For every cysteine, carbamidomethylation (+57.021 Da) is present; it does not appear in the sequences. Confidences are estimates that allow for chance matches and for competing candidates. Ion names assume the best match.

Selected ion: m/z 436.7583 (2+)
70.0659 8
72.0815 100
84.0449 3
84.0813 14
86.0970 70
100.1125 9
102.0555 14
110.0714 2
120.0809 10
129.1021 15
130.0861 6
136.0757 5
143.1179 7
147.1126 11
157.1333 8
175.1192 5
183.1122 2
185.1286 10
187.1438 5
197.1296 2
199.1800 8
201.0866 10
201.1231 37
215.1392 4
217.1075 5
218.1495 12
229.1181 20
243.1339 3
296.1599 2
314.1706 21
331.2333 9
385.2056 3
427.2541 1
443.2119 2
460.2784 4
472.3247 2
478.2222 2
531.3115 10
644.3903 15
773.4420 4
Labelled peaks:
| m/z | ion |
|---|---|
| 147.1126 | y1 +K |
| 218.1495 | y2 +A |
| 331.2333 | y3 +L |
| 460.2784 | y4 +E |
| 531.3115 | y5 +A |
| 644.3903 | y6 +I |
| 773.4420 | y7 +E |
| 229.1181 | b2 +VE |
| 129.1021 | y1-H2O |
| 130.0861 | y1-NH3 |
| 201.1231 | a2 |
| 157.1333 | int IA-CO |
| 185.1286 | int IA |
| 201.0866 | int AE |
| 215.1392 | int EI-CO |
| 243.1339 | int EI |
| 296.1599 | int EIA-H2O |
| 314.1706 | int EIA |
| 385.2056 | int AELA |
| 427.2541 | int IAEL |
| 443.2119 | int EIAE |
| 72.0815 | V immonium |
| 84.0449 | E-H2O immonium |
| 84.0813 | K-NH3 immonium |
| 86.0970 | L/I immonium |
| 102.0555 | E immonium |
Putative peptide: VEIAELAK
Match probability: 0.99
Precursor mass error: +0.6 ppm | Bond coverage: 7 of 7 | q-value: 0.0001 | Precursor neutral mass: 871.502 Da | Residues the ladder does not order: none

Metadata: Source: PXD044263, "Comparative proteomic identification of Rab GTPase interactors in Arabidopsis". Material from Arabidopsis thaliana was analysed. Proteins were subjected to digestion with trypsin. Instrument: Q Exactive.